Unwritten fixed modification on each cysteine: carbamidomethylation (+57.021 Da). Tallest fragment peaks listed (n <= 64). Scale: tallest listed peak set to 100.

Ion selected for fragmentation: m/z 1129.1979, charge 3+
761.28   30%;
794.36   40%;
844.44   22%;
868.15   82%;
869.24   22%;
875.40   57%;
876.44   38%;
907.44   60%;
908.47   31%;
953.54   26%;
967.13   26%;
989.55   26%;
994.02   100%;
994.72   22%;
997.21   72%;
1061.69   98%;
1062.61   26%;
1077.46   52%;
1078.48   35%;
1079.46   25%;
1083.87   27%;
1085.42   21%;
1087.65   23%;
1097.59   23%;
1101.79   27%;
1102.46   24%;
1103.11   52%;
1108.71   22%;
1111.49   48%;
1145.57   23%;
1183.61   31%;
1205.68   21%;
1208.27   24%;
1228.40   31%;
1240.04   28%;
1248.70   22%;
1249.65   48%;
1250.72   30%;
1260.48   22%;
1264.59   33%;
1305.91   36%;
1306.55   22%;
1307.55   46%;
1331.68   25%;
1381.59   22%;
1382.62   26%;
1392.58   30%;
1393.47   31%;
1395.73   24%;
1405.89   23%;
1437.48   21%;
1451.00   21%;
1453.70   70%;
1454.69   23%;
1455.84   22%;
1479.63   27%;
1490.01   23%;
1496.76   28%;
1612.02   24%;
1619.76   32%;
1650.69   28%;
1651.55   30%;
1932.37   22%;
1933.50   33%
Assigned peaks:
y(7)	794.36
y(8)	907.44
y(10)	1077.46
y(11)	1205.68
y(12)	1306.55
y(13)	1453.70
y(16)^2	868.15
y(18)^2	953.54
y(19)^2	997.21
y(20)^2	1061.69
y(22)^2	1183.61
y(24)^2	1305.91
b(12)	1392.58
b(13)	1479.63
b(15)	1650.69
b(23)^2	1240.04
b(30)^2	1619.76
b(21)-H2O^2	1145.57
y(8) isotope	908.47
y(10) isotope	1078.48
b(12) isotope	1393.47
y(13) isotope	1454.69
b(15) isotope	1651.55
Proposed peptide: TTTNDELEDMLESGNPAIFTQGIIM[+15.9949]ETQAAK picked at isotope +1
P(correct): 0.50
Lower-ranked matches: TTTN[+0.9840]DELEDMLESGNPAIFTQGIIM[+15.9949]ETQAAK (prob. 0.30)

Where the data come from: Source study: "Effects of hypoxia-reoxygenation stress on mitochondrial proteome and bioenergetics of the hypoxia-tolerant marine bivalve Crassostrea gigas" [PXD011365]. Biological source: Magallana gigas. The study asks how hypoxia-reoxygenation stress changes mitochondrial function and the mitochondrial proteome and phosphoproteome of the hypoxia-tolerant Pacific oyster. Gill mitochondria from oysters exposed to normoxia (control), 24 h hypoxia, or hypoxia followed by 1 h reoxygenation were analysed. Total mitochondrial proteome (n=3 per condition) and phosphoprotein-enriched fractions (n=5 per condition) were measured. Sample conditions: material: gill mitochondria; extract: phosphoprotein-enriched mitochondrial proteins. Cleaved with trypsin. Expect fragment mass errors of up to 0.5 m/z.